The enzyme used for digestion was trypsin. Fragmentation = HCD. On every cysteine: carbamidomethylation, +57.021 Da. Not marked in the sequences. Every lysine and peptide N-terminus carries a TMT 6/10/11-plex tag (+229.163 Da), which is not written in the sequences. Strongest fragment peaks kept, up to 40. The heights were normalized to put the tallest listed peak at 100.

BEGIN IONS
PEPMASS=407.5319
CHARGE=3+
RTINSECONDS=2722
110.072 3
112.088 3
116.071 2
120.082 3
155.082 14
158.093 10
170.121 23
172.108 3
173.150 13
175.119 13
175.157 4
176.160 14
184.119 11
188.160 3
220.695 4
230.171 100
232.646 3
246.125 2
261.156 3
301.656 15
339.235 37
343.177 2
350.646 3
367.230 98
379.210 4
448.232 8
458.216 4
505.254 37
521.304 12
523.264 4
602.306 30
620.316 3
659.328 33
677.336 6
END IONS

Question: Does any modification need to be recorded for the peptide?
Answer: Yes. The peptide carries the following: phosphorylation on S6.

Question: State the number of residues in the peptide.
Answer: A total of 9 residues.

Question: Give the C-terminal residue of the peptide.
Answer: Arginine (R).

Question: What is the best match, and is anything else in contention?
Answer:
1. HPGPGS(+79.97)FGR - 0.99

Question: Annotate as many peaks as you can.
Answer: {"y1 +R": 175.119, "y3 +FG": 379.210, "y6^2 +PGS(+79.97)": 350.646, "b1 +H": 367.230, "b1^2": 184.119, "b2^2 +P": 232.646, "b3 +G": 521.304, "b3^2": 261.156, "y1-17": 158.093, "y4-98": 448.232, "y5-98": 505.254, "y6-98": 602.306, "y6-98^2": 301.656, "y7-98": 659.328, "a1": 339.235, "int PG": 155.082, "imm. H": 110.072, "imm. R-17": 112.088, "imm. F": 120.082, "whole tag": 230.171}

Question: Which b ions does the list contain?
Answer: b1, b2 and b3.

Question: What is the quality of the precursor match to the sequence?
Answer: The error is +3.0 ppm relative to the theoretical m/z of 407.5307.

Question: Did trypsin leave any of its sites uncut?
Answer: Zero.